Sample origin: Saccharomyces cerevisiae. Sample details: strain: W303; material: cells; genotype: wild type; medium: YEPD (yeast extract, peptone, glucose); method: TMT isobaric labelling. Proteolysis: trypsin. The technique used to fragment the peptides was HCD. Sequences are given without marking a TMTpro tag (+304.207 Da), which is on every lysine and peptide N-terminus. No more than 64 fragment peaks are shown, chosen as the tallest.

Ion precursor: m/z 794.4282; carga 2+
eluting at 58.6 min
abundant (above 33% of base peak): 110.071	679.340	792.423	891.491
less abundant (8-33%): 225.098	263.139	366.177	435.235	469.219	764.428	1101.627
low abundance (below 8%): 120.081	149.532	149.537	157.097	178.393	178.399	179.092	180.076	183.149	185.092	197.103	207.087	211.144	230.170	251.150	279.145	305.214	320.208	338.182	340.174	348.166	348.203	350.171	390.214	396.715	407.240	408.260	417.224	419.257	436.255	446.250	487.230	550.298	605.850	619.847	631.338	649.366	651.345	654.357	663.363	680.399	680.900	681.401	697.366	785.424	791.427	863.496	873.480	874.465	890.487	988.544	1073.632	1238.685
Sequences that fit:
1) MNEIVPLHSPF - 99%
Mods: only the fixed ones; Calculated mass: 1586.8451 Da; Cleavages seen: 9 of 10; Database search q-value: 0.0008; Observed mass: 1586.842 Da; Order not fixed by the main ion series: P10-F11
Peaks accounted for:
110.071 immonium H
120.081 immonium F
157.097 internal SP-CO
183.149 internal PL-CO
185.092 internal SP
197.103 internal HS-CO
207.087 internal HS-H2O
211.144 internal PL
225.098 internal HS
251.150 internal LH
263.139 y2
305.214 intact tag
338.182 internal LHS
348.203 internal PLH
350.171 y3
408.260 a1
435.235 internal PLHS
436.255 b1
469.219 y4-H2O
487.230 y4
550.298 b2
619.847 b8²⁺
651.345 a3
654.357 b9-H2O²⁺
663.363 b9²⁺
679.340 b3
697.366 y6
764.428 a4
785.424 precursor-H2O²⁺
792.423 b4
863.496 a5
873.480 b5-H2O
874.465 b5-NH3
891.491 b5
988.544 b6
1073.632 a7
1101.627 b7
1238.685 b8